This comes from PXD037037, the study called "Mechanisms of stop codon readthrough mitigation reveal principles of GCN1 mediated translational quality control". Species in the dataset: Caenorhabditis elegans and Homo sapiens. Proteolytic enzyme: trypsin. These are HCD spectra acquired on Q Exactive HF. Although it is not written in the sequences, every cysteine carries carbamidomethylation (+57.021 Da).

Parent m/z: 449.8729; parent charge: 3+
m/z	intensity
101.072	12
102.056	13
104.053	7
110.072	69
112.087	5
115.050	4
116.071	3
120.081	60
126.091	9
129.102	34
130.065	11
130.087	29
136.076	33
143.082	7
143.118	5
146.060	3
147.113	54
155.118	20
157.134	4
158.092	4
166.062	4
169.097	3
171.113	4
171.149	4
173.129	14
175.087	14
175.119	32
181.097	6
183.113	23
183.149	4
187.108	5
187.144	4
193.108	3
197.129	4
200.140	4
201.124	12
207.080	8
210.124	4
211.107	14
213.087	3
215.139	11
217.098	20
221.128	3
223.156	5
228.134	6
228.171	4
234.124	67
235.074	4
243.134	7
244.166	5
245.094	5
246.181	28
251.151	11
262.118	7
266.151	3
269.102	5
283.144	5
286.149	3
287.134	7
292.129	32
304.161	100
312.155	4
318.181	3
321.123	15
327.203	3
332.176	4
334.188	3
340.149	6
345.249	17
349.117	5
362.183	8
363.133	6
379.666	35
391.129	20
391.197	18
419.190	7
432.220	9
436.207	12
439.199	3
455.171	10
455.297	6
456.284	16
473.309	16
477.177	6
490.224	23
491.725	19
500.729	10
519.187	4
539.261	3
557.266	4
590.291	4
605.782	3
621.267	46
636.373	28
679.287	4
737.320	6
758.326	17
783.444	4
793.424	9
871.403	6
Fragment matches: {"immonium E": 102.06, "immonium M": 104.05, "immonium H": 110.07, "immonium R-NH3": 112.09, "y1-NH3": 158.09, "y1": 175.12, "a2": 207.08, "b2": 235.07, "y2-H2O": 286.15, "y2-NH3": 287.13, "y2": 304.16, "y6++": 379.67, "y3": 419.19, "y7++": 436.21, "int(HMAD)": 455.17, "y4": 490.22, "y8-H2O++": 491.73, "y8++": 500.73, "y9++": 557.27, "b5": 590.29, "y5": 621.27, "y6": 758.33, "y7": 871.40}
Peptide matches:
- M[Oxidation]SLELHMADER	very high, 99%
PTMs: oxidation on M1 | Elemental formula: C54H90N16O20S2 | Error: +0.7 ppm | Backbone bonds with an ion: 9 of 10 | Source protein: NADH dehydrogenase [ubiquinone] 1 beta subcomplex subunit 6 (ndub-6, Q23597) | Order not fixed by the main ion series: M1-S2
Another precursor seems to contribute: NFYQVVK/2 at m/z 449.25, with y1 147.11, y2 246.18, b2 262.12, y3 345.25, y4 473.31, y5 636.37, y6 783.44